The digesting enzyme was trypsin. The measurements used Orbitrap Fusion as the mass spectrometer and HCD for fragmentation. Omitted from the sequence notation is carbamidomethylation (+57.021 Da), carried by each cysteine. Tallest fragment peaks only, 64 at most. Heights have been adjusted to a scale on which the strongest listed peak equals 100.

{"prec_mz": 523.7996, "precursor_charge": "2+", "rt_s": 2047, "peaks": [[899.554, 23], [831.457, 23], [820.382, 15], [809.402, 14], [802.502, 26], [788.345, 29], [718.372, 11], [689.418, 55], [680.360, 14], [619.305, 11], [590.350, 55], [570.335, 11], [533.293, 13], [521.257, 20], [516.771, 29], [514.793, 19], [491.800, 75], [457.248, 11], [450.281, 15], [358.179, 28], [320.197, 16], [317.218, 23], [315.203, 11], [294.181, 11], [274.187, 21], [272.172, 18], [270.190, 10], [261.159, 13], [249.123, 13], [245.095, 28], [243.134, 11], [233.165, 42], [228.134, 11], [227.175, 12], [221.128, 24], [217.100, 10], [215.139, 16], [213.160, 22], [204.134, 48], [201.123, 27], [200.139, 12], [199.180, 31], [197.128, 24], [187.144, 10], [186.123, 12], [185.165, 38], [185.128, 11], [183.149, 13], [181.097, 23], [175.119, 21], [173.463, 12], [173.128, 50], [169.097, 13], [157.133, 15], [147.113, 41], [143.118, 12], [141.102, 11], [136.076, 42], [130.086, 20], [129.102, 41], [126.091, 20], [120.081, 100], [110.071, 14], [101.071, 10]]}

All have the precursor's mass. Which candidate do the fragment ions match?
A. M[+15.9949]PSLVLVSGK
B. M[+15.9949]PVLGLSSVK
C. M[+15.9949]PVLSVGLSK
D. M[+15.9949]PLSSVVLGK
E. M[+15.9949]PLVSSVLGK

It is E, M[+15.9949]PLVSSVLGK.

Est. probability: 99%
Labelled peaks:
precursor-64^2: 491.800
y6: 590.350
y7: 689.418
y2: 204.134
y1: 147.113
y1-18: 129.102
b2: 245.095
b3: 358.179
y8: 802.502
y3: 317.218
y9: 899.554
b2-64: 181.097
y1-17: 130.086
precursor-18^2: 514.793
y9^2: 450.281
y2-18: 186.123
b4: 457.248
b3-64: 294.181
a2: 217.100